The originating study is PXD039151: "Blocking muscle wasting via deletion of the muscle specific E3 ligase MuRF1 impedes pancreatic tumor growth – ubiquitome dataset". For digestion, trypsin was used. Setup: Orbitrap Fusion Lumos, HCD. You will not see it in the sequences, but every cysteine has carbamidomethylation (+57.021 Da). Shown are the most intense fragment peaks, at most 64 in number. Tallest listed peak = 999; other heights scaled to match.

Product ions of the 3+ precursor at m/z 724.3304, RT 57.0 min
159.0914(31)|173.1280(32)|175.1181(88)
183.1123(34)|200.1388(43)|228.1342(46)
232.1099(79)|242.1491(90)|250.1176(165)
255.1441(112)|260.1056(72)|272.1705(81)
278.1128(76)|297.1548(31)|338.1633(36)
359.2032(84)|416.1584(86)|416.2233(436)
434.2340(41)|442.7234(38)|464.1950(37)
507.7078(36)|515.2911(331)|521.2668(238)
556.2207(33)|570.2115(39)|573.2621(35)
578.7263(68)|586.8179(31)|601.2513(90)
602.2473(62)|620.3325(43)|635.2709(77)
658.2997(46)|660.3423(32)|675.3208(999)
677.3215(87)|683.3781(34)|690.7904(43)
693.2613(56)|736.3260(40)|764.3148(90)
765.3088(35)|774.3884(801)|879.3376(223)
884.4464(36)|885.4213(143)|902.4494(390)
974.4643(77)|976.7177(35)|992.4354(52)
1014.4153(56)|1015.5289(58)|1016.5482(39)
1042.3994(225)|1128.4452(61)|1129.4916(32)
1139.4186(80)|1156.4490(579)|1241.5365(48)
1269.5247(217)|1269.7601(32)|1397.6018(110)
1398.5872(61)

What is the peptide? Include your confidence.
NYWHYDYNLQVCVGSPR (confident, 99%)

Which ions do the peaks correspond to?
mz,ion
675.32,y6
774.39,y7
1156.45,b8
416.22,y4
902.45,y8
515.29,y5
1042.40,b7
879.34,b6
1269.52,b9
250.12,a2
885.42,y8-NH3
255.14,y2-NH3
1397.60,b10
242.15,int(LQ)
601.25,b4
764.31,b5
175.12,y1
359.20,y3
272.17,y2
1139.42,b8-NH3
635.27,b9++
278.11,b2
260.11,b2-H2O
578.73,b8++
1128.45,a8
1015.53,y9
1241.54,a9
658.30,y6-NH3
228.13,int(NL)
200.14,int(NL-CO)
690.79,b10-NH3++
570.21,b8-NH3++
442.72,y8-H2O++
464.20,b3
338.16,y6++
884.45,y8-H2O
159.09,imm W